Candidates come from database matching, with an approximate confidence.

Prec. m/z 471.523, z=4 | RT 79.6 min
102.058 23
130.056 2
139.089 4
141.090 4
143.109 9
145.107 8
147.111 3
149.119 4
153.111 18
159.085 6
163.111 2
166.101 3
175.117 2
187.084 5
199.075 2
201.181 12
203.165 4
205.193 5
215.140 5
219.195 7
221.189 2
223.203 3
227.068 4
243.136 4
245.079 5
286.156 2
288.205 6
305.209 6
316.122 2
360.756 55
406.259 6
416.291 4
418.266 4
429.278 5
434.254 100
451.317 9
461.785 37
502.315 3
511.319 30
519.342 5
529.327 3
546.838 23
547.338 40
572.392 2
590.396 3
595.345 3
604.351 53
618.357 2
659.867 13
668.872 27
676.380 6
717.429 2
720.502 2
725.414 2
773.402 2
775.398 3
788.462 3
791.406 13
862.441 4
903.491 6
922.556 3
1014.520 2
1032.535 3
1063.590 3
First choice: [iTRAQ8plex]-EIEDAVSDLRK[iTRAQ8plex]
Confidence: 99%
Calculated monoisotopic mass: 1882.0621 Da; Intensity explained: 69%; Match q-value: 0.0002; Neutral mass: 1882.063 Da; Order not fixed by the main ion series: L9-R10
Explained peaks: y1 at 451.317; y3 at 720.502; y3++ at 360.756; y4++ at 418.266; y5 at 922.556; y5++ at 461.785; y6++ at 511.319; y7++ at 546.838; y8++ at 604.351; y9++ at 668.872; y10++ at 725.414; b1 at 434.254; b2 at 547.338; b3 at 676.380; b4 at 791.406; b5 at 862.441; y2-NH3 at 590.396; y6-H2O++ at 502.315; y8-H2O++ at 595.345; y9-H2O++ at 659.867; b2-H2O at 529.327; b4-H2O at 773.402; a1 at 406.259; a2 at 519.342

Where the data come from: Species listed for the study: Lupinus albus and Lupinus mutabilis. The study asks how sugar starvation and asparagine feeding change the proteome of lupin embryonic axes, with a focus on lipid breakdown, peroxisomes and autophagy. Embryonic axes of white lupin and Andean lupin were isolated from imbibed seeds and cultured for 96 h in the dark on Heller medium with or without 60 mM sucrose, each with or without 35 mM asparagine. Proteins were compared by multiplexed iTRAQ labelling in three independent experiments. Conditions of this sample: material: embryonic axes; time: 96 h in vitro culture; medium: Heller medium. Proteolysis: trypsin. Run on Q Exactive.